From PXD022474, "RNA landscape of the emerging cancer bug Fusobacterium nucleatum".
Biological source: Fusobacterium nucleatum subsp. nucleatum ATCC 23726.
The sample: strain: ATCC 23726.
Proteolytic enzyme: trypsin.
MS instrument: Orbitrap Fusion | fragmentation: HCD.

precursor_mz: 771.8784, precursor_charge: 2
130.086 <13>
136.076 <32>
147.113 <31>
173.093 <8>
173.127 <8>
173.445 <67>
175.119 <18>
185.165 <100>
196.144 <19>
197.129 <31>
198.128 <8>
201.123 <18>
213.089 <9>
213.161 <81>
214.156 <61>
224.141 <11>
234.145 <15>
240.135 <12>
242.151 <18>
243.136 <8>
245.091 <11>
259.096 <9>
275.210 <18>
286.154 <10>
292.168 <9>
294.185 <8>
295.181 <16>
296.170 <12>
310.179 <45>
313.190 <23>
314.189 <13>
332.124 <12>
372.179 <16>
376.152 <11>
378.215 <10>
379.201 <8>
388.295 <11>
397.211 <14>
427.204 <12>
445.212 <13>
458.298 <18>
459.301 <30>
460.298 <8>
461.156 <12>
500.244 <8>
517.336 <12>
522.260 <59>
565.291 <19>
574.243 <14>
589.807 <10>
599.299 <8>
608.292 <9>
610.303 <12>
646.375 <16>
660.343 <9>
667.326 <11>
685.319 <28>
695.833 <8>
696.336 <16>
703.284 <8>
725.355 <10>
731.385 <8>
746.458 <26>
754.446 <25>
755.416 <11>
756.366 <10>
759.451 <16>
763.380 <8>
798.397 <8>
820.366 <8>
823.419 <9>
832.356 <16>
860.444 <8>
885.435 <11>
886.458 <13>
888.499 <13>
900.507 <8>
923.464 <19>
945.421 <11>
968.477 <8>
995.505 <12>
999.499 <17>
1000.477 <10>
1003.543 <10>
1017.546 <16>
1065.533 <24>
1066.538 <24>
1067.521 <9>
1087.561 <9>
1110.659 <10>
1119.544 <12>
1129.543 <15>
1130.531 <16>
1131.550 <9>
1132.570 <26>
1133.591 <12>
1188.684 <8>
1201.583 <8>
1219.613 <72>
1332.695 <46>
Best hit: QIATPM[+15.9949]SIYPDYK (0.99)
Elemental formula: C70H107N15O22S
Calculated monoisotopic mass: 1541.7436 Da
Share of listed intensity explained: 27%
Cleavages seen: 9 of 12
Organism: Fusobacterium nucleatum
Measured neutral mass: 1541.742 Da
Interpreted peaks: 130.086 y1-NH3, 136.076 immonium Y, 147.113 y1, 214.156 a2, 224.141 b2-H2O, 242.151 b2, 292.168 y2-H2O, 295.181 b3-H2O, 310.179 y2, 313.190 b3, 376.152 int. YPD, 397.211 b4-NH3, 445.212 int. PM[+15.9949]SI, 522.260 y4, 685.319 y5, 763.380 precursor-NH3^2, 798.397 y6, 885.435 y7, 968.477 y8-CH4SO, 1065.533 y9-CH4SO, 1066.538 y9-CH4SO M+1, 1129.543 y9